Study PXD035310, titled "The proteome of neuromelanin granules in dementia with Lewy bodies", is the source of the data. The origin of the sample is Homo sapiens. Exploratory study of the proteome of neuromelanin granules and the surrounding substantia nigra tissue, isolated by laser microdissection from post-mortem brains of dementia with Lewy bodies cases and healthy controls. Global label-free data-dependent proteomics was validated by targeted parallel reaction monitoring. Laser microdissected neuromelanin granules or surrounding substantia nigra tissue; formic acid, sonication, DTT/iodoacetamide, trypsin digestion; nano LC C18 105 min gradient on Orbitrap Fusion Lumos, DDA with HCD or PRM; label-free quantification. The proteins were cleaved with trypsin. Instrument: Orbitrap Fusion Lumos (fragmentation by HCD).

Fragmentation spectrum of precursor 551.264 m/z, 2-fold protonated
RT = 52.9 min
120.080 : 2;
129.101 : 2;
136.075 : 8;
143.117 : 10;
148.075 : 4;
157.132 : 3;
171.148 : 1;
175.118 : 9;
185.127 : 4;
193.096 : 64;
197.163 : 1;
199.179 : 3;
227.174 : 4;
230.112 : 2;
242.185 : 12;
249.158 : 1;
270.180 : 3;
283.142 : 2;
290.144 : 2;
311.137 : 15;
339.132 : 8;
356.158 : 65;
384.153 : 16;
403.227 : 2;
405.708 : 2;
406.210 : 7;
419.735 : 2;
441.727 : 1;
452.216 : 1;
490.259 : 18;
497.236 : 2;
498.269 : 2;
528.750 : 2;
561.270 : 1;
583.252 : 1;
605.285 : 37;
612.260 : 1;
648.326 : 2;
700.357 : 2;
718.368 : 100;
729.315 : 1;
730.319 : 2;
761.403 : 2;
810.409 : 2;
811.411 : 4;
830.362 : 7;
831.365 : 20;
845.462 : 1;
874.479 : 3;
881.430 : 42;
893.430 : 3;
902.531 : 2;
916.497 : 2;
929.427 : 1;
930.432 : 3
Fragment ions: 175.12 [y1], 290.14 [y2], 403.23 [y3], 490.26 [y4], 605.29 [y5], 718.37 [y6], 881.43 [y7], 384.15 [b2], 497.24 [b3], 612.26 [b4], 700.36 [y6-H2O], 193.10 [a1], 356.16 [a2], 136.08 [Imm-Y]
First choice: [Carbamidomethyl]-YYLDSLDR
Confidence in the match: 85%
Alternatives: anything else 15%
Molecular formula: C49H72N12O17
Monoisotopic mass: 1100.5138 Da
Bonds covered: 7 of 7
Protein match: Guanine nucleotide-binding protein G(o) subunit alpha (GNAO1, P09471)
Position in protein: 155-162
Organism: Homo sapiens
Observed mass: 1100.513 Da
Order not shown by the fragments: none